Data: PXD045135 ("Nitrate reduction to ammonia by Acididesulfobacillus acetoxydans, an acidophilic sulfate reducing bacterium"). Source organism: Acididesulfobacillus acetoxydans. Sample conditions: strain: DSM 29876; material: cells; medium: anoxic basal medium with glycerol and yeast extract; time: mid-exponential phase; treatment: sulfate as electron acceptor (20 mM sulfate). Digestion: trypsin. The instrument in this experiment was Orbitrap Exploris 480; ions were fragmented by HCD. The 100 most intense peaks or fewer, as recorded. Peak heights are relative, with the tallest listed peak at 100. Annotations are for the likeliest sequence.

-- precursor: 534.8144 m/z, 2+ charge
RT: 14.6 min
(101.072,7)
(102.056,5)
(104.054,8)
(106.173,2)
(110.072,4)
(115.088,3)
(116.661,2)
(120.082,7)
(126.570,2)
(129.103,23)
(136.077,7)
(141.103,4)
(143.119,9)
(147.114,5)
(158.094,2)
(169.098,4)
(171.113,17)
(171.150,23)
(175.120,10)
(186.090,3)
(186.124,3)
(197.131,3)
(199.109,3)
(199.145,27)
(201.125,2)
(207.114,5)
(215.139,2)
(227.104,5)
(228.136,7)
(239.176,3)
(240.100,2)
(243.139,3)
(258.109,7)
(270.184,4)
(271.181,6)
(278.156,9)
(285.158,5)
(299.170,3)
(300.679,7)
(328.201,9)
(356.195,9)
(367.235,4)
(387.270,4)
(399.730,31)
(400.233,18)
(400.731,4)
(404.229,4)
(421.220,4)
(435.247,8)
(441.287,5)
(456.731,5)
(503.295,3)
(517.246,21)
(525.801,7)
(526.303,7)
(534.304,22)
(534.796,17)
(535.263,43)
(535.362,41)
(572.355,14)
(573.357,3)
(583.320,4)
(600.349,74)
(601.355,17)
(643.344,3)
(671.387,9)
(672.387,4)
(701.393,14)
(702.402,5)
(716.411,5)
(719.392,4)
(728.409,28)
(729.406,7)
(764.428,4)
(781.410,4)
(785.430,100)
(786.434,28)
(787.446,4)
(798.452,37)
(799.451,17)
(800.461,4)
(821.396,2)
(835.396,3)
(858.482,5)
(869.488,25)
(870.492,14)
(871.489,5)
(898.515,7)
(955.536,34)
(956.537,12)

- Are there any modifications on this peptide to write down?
  No, none.

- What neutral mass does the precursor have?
  Mass (neutral) 1067.614 Da, computed as (m/z − 1.00728) × 2.

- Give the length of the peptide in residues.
  Residues: 11.

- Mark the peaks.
  175.12 y1 | 404.23 y3 | 503.30 y4 | 600.35 y5 | 300.68 y5++ | 671.39 y6 | 728.41 y7 | 785.43 y8 | 898.52 y9 | 955.54 y10 | 171.11 b2 | 158.09 y1-NH3 | 583.32 y5-NH3 | 356.20 y7-NH3++ | 143.12 a2 | 526.30 p-NH3++ | 141.10 AP-CO internal | 169.10 AP internal | 186.09 GGA internal | 197.13 PV internal | 201.13 VT internal | 228.14 GIG internal | 285.16 GIGG internal | 299.17 IGGA internal | 101.07 Imm-Q | 601.36 y5 isotope | 672.39 y6 isotope | 729.41 y7 isotope | 786.43 y8 isotope | 956.54 y10 isotope

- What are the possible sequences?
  {"IGIGGAPVTQR": "99%"}

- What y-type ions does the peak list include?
  y1, y3, y4, y5, y6, y7, y8, y9 and y10.

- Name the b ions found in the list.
  b2.

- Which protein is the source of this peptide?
  Cobalamin (Vitamin B12)-binding domain protein (DEACI_0101, A0A8S0W1L1), residues 175 to 185.

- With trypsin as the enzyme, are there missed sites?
  None present.